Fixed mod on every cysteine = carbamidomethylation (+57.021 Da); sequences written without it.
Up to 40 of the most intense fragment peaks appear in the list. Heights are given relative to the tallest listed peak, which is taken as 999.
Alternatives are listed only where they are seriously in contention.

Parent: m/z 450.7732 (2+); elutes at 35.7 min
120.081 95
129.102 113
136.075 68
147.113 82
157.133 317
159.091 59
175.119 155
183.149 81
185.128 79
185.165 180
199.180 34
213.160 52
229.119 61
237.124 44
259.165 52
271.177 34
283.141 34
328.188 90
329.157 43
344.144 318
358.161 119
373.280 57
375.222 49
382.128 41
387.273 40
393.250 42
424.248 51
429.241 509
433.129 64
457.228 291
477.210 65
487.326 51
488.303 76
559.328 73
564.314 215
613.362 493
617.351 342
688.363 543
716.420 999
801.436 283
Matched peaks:
* 716.42 = y6
* 617.35 = y5
* 344.14 = VED internal
* 157.13 = a2
* 457.23 = IVED internal
* 358.16 = EDL internal
* 129.10 = y1-H2O
* 147.11 = y1
* 185.13 = b2
* 488.30 = y4
* 373.28 = y3
Proposed peptides:
1. AIVEDLIK (99%)
Mods: none
Elemental formula: C41H73N9O13
Error: -1.0 ppm
Protein: NAD-dependent epimerase/dehydratase (EZY22, A2PZD2)
Location: 148-155
Protein's organism: Chlamydomonas reinhardtii
Measured neutral mass: 899.532 Da
Order not fixed by the main ion series: A1-I2

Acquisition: The sample under study is from Chlamydomonas reinhardtii. The study examines how UV-B exposure changes the proteome of the green alga Chlamydomonas reinhardtii, with attention to photoprotection and light-harvesting complex proteins. Cells were exposed to UV-B or kept under a UV-B-blocking filter, both under dim white light, for 16 h, in three biological replicates each. Recorded for this sample: material: cells, membrane-enriched pellet; treatment: UV-B; time: 16 h; medium: High Salt Medium. The proteins had been digested by trypsin. The spectra were recorded on Q Exactive HF.